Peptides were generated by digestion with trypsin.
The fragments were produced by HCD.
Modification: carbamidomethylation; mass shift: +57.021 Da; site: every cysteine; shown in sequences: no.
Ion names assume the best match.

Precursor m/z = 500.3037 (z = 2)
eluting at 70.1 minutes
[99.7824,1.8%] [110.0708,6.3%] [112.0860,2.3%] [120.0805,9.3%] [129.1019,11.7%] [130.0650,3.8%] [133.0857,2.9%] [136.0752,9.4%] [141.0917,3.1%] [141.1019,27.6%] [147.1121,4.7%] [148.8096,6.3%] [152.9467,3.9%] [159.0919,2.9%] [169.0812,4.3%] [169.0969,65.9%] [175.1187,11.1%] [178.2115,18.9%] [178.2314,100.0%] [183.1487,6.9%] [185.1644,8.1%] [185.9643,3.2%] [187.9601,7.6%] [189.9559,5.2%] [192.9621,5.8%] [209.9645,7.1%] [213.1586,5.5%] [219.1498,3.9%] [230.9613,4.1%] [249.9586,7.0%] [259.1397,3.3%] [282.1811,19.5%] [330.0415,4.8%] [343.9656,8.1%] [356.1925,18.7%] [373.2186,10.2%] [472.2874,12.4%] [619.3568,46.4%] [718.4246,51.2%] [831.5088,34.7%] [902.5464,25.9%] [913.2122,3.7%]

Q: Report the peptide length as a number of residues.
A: Peptide length = 9 residues.

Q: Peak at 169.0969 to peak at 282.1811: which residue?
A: The match is leucine or isoleucine (L/I): gap 113.0842, residue mass 113.0841.

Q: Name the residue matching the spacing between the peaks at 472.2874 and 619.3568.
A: The spacing comes out at 147.0694. That corresponds to phenylalanine (F), residue mass 147.0684.

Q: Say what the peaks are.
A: 112.0860 [immonium R-NH3], 120.0805 [immonium F], 141.1019 [a2], 169.0969 [b2], 175.1187 [y1], 185.1644 [internal-IV-CO], 213.1586 [internal-IV], 259.1397 [y2-NH3], 282.1811 [b3], 356.1925 [y3-NH3], 373.2186 [y3], 472.2874 [y4], 619.3568 [y5], 718.4246 [y6], 831.5088 [y7], 902.5464 [y8]

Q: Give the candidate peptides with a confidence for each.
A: PAIVFVPTR
Probability correct: 99%
Competing matches: none

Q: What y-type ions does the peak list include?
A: y1, y3, y4, y5, y6, y7 and y8.